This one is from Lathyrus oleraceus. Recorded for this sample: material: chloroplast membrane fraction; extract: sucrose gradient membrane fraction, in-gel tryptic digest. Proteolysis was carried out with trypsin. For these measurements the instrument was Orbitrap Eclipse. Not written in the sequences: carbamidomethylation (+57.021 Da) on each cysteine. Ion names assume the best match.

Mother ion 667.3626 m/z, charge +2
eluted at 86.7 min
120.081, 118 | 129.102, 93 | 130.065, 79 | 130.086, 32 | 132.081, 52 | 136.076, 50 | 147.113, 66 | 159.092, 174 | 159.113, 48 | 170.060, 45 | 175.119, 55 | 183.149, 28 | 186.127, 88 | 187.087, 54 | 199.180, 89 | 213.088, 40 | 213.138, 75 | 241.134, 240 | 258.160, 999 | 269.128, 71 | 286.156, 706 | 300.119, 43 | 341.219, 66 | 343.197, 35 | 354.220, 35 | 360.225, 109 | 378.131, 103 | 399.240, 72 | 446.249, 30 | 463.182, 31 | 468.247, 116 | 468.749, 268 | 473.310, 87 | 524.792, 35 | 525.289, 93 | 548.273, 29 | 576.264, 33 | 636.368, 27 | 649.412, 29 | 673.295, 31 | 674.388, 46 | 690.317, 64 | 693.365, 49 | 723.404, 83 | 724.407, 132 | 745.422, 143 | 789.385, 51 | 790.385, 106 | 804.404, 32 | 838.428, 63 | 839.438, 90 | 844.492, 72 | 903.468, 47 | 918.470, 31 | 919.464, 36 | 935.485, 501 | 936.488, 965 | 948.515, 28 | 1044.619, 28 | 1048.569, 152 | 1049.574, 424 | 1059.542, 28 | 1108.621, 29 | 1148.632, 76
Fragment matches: 129.10 is y(1)-18, 130.09 is y(1)-17, 136.08 is Y immonium, 147.11 is y(1), 159.09 is W immonium, 213.09 is internal PD, 258.16 is a(2), 286.16 is b(2), 300.12 is internal PDS, 343.20 is y(3)-17, 360.23 is y(3), 399.24 is b(3), 463.18 is internal PDSY, 468.25 is y(8)(2+), 473.31 is y(4), 524.79 is y(9)(2+), 576.26 is internal PDSYL, 636.37 is y(5), 723.40 is y(6), 838.43 is y(7), 935.49 is y(8), 1048.57 is y(9)
Possible peptides:
  WVLPDSYLNVK	0.99
Chemical formula: C64H96N14O17
Monoisotopic mass: 1332.7078 Da
Matched intensity: 46%
Cleavages seen: 8 of 10
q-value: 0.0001
Observed mass: 1332.711 Da
Order taken from the database: W1-V2, N9-V10